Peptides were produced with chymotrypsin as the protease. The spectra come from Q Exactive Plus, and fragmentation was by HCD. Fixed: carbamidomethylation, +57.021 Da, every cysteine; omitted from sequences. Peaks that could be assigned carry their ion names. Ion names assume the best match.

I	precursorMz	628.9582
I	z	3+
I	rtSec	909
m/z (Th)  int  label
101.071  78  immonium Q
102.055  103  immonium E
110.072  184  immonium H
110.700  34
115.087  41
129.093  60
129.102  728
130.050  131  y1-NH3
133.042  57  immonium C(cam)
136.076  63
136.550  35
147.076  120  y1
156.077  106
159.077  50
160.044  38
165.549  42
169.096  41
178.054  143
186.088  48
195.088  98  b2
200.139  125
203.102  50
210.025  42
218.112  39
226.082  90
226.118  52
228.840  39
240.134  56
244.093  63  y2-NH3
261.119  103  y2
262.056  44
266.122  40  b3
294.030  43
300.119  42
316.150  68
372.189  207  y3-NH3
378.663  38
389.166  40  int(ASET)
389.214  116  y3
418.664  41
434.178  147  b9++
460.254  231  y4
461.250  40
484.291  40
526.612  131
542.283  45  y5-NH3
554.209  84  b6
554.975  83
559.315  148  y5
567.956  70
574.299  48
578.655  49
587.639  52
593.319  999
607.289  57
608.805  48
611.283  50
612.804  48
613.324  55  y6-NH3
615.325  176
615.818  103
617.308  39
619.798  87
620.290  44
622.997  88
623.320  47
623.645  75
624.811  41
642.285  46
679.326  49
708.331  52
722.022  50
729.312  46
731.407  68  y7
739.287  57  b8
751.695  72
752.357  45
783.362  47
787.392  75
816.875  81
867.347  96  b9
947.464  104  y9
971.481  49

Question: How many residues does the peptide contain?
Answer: It contains 19 residues.

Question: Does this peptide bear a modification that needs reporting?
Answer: The answer is no.

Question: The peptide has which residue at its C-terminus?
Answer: Q, that is, glutamine.

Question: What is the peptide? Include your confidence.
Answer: GHAGACANQASETAVAKNQ
Estimated confidence: 99%

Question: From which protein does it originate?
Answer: ATP-citrate synthase (ACLY, P53396), residues 759 to 777.

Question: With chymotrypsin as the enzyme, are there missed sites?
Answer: Missed sites: 0.

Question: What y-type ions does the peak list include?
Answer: y1, y2, y3, y4, y5, y7 and y9.

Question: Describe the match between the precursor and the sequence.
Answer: The computed m/z is 628.9588; the error is therefore -0.9 ppm.